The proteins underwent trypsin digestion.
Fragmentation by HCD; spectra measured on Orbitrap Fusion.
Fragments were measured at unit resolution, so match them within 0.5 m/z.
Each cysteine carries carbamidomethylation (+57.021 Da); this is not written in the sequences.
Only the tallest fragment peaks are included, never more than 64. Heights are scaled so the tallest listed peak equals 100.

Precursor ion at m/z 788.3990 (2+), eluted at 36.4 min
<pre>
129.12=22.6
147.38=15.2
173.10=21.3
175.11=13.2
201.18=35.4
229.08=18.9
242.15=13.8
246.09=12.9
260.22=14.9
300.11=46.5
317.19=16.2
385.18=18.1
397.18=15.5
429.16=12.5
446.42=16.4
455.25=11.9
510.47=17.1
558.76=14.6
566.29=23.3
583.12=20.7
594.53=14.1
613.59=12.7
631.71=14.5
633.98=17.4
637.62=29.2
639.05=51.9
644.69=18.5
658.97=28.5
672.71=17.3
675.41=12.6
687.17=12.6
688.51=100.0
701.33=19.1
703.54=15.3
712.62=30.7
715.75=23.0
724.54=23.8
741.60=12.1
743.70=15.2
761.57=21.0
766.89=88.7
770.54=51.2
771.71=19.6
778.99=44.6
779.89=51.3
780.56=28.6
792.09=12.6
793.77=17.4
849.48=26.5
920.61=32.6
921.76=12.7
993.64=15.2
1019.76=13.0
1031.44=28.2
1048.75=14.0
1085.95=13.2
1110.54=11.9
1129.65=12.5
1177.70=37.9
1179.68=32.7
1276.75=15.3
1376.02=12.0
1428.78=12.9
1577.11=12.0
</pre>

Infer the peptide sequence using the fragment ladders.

The precursor at m/z 788.3990 with charge 2+ has a neutral mass of 1574.783 Da.

Start at 19.018 (water plus a proton) and follow the y series from the C-terminus:
y1 147.38: +128.36 = K/Q
y2 260.22: +112.84 = L/I
y3 397.18: +136.96 = H
y5 712.62: +315.44 = a gap (could be E + W, in either order)
y6 849.48: +136.86 = H
y7 920.61: +71.13 = A
y8 1048.75: +128.14 = K/Q
y9 1177.70: +128.95 = E
y10 1276.75: +99.05 = V
y11 1376.02: +99.27 = V
Gap from the last y ion to MH+: 199.77 = a gap (could be A + E, or L/I + S, or T + V, in either order)

The b-ion series, read from the N-terminus, with a start of 1.007 (one proton):
b2 201.18: +200.17 = a gap (could be A + E, or L/I + S, or T + V, in either order)
b3 300.11: +98.93 = V
b? 993.64: +693.53 = a gap of unknown composition
b? 1179.68: +186.04 = W
Interval from the last b ion to the full peptide (MH+ less H2O): 378.10 = a gap of unknown composition

The complement of y 712.62 lies 129.46 from b 993.64: E

Putting the steps together: [200.17 Da]VVE(K/Q)AHEWHL(K/Q). This is not a full sequence. Mass does not tell L from I, so L stands for either.

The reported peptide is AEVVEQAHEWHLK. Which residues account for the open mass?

200.17 = AE (calculated 200.080)
The peptide's calculated mass is 1574.784 Da.

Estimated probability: 99%
Marked peaks: 129.12 is y1-18, 147.38 is y1, 173.10 is a2, 201.18 is b2, 242.15 is y2-18, 260.22 is y2, 300.11 is b3, 397.18 is y3, 510.47 is b5-18, 639.05 is y10^2, 658.97 is b11^2, 688.51 is y11^2, 712.62 is y5, 779.89 is parent-18^2, 849.48 is y6, 920.61 is y7, 921.76 is y7 M+1, 993.64 is b9, 1048.75 is y8, 1177.70 is y9, 1179.68 is b10, 1276.75 is y10, 1376.02 is y11